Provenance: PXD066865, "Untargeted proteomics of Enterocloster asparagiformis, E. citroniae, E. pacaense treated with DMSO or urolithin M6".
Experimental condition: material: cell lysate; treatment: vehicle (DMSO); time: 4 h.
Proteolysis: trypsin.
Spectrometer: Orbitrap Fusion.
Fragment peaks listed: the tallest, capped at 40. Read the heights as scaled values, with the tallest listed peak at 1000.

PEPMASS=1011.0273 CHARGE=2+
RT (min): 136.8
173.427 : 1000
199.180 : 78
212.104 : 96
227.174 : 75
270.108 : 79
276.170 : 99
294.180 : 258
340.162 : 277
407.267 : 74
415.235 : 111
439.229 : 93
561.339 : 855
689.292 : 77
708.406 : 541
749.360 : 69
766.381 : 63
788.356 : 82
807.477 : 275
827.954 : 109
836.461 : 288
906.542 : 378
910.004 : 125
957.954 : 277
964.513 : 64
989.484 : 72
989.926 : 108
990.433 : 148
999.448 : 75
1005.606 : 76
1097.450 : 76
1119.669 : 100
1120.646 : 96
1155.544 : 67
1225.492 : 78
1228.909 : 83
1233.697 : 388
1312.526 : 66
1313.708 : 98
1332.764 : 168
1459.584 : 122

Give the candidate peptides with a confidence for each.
{"SDFPNQVNNVVVFPGIFK": "secure, 99%"}

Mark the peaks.
294.18: y2 | 407.27: y3 | 561.34: y5 | 708.41: y6 | 807.48: y7 | 906.54: y8 | 1005.61: y9 | 1233.70: y11 | 1332.76: y12 | 836.46: y15(2+) | 910.00: y16(2+) | 689.29: b6 | 788.36: b7 | 276.17: y2-H2O | 827.95: y15-NH3(2+) | 212.10: internal-PN | 340.16: internal-PNQ | 415.24: internal-FPGI | 439.23: internal-PNQV

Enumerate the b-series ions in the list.
b6 and b7.

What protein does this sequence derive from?
Malate dehydrogenase (Oxaloacetate-decarboxylating) (ABID13_000037, A0A3E2VGM9, Enterocloster citroniae), residues 308 to 325; the same sequence is also encoded elsewhere (other genes: 1).

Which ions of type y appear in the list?
y2, y3, y5, y6, y7, y8, y9, y11, y12, y15 and y16.